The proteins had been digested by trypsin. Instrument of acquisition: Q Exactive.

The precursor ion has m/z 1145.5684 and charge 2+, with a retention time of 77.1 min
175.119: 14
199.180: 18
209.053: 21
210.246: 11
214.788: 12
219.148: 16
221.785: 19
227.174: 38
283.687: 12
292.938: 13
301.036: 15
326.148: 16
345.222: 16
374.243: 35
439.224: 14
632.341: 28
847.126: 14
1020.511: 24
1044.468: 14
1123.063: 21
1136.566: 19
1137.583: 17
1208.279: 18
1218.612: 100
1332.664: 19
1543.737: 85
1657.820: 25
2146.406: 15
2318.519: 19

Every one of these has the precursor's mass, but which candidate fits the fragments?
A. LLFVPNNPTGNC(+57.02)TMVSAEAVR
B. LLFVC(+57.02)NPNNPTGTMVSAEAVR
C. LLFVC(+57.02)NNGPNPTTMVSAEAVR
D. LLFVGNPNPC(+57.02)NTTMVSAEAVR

Best fit: B
Matched b and y ions: 5 for A, 10 for B, 7 for C and 5 for D.

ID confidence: very strong, 99%
Marked peaks:
m/z 175.119: y1
m/z 199.180: a2
m/z 227.174: b2
m/z 326.148: NPN internal
m/z 345.222: y3
m/z 374.243: b3
m/z 632.341: y6
m/z 1020.511: y10
m/z 1136.566: p-H2O(2+)
m/z 1218.612: y12
m/z 1332.664: y13
m/z 1543.737: y15
m/z 1657.820: y16